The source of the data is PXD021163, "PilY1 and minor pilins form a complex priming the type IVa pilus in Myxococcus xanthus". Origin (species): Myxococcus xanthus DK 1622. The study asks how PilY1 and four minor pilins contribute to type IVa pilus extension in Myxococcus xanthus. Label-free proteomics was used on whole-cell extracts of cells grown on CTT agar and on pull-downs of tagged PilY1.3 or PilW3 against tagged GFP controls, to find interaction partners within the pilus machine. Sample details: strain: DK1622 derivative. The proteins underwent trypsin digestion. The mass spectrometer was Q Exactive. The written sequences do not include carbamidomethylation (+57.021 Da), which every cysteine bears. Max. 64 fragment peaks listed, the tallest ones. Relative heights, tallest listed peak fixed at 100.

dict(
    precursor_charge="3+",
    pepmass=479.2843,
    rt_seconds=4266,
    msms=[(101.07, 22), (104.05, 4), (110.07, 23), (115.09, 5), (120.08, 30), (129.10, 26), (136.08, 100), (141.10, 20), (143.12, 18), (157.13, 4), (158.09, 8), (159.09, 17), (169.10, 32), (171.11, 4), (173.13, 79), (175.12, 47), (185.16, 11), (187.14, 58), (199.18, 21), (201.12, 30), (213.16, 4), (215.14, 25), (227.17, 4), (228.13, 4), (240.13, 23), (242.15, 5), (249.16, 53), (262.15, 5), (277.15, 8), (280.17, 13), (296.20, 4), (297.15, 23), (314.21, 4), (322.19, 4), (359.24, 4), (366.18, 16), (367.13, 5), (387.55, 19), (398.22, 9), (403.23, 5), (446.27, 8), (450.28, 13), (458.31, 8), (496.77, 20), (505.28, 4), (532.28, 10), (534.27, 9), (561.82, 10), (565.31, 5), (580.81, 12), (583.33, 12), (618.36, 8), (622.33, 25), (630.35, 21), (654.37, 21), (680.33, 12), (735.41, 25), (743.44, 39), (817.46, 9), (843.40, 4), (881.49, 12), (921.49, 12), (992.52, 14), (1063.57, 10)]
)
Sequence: TVLLQNIAHAISR
ID confidence: secure, 99%
Alternatives: none in contention
Molecular formula: C63H110N20O18
Calculated mass: 1434.8307 Da
Intensity explained: 30%
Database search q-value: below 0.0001
Protein: Transcription termination factor Rho (rho, Q1D0P8)
Residues: 187-199
Neutral mass: 1434.831 Da
Matched peaks: 175.12 is y1, 262.15 is y2, 446.27 is y4, 583.33 is y5, 654.37 is y6, 881.49 is y8, 505.28 is y9²⁺, 561.82 is y10²⁺, 618.36 is y11²⁺, 201.12 is b2, 314.21 is b3, 158.09 is y1-NH3, 992.52 is y9-NH3, 496.77 is y9-NH3²⁺, 296.20 is b3-H2O, 173.13 is a2, 101.07 is imm Q, 110.07 is imm H
Probable co-eluting peptide: LYPAAWLGDKFR/3 at m/z 479.59, with 277.15 is b2, 322.19 is y2, 450.28 is y3, 565.31 is y4, 622.33 is y5, 735.41 is y6, 921.49 is y7, 1063.57 is y9